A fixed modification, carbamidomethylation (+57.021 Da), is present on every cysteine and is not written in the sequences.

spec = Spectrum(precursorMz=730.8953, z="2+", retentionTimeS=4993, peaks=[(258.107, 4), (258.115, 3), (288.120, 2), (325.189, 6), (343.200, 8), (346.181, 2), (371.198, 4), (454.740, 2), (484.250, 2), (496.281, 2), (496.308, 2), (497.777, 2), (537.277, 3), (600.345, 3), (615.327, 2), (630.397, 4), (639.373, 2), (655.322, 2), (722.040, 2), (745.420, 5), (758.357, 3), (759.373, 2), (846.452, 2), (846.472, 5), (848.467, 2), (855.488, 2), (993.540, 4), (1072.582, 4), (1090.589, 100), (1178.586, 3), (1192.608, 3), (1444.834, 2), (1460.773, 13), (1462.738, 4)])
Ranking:
* EAGLPFTDALLASR - high, 90%
Modifications: none
Formula: C65H105N17O21
Calculated mass: 1459.7671 Da
Explained intensity: 75%
Cleavages seen: 6 of 13
Measured neutral mass: 1459.776 Da
Order not fixed by the main ion series: E1-G3, A9-R14
Ions assigned:
m/z 1090.589: y10
m/z 1460.773: precursor
m/z 343.200: a4
m/z 745.420: y7
m/z 846.472: y8
m/z 630.397: y6
m/z 258.107: b3
m/z 371.198: b4
m/z 993.540: y9
m/z 1072.582: y10-18
m/z 537.277: y10-17(2+)
m/z 288.120: TDA internal

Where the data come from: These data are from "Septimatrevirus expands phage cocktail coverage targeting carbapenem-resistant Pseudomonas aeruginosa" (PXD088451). Digest: trypsin. Instrument | timsTOF HT.